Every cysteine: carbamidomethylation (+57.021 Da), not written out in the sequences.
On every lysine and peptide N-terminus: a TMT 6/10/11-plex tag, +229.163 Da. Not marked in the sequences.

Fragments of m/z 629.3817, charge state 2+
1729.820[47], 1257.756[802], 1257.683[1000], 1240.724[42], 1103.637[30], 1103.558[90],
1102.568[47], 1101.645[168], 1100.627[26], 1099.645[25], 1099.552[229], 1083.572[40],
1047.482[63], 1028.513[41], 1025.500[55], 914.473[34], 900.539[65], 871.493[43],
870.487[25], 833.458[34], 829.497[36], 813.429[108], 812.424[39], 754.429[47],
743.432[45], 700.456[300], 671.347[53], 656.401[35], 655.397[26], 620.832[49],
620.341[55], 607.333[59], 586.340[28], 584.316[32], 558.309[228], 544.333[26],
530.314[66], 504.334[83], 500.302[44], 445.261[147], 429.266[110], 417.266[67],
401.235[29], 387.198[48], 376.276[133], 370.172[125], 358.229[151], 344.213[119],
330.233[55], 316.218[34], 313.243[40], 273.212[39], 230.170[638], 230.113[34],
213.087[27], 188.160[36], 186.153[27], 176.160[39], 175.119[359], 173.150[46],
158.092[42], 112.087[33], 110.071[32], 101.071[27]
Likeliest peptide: QAEPVQK, 95%
Modified residues: only the fixed ones; Precursor mass error: -0.5 ppm; Bond coverage: 5 of 6; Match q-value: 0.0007; Protein: Alanine--tRNA ligase, mitochondrial (AARS2, Q5JTZ9); Order not fixed by the main ion series: P4-V5
What each peak is: [(1257.76, "parent"), (230.17, "cleaved tag"), (700.46, "y(4)"), (558.31, "b(3)"), (358.23, "b(1)"), (376.28, "y(1)"), (429.27, "b(2)"), (504.33, "y(2)"), (530.31, "a(3)"), (900.54, "y(6)"), (330.23, "a(1)"), (754.43, "b(5)"), (829.50, "y(5)"), (101.07, "immonium Q")]

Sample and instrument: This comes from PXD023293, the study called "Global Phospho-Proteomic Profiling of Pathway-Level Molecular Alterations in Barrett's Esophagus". The sample under study is from Homo sapiens. Sample details: material: esophageal biopsy; multiplexed: Barrett's esophagus, paired adjacent normal and non-Barrett's control biopsies. Enzyme used for proteolysis: trypsin. Instrument = Q Exactive HF-X. Where isotope peaks gave a fragment's charge, it was converted to its singly charged m/z.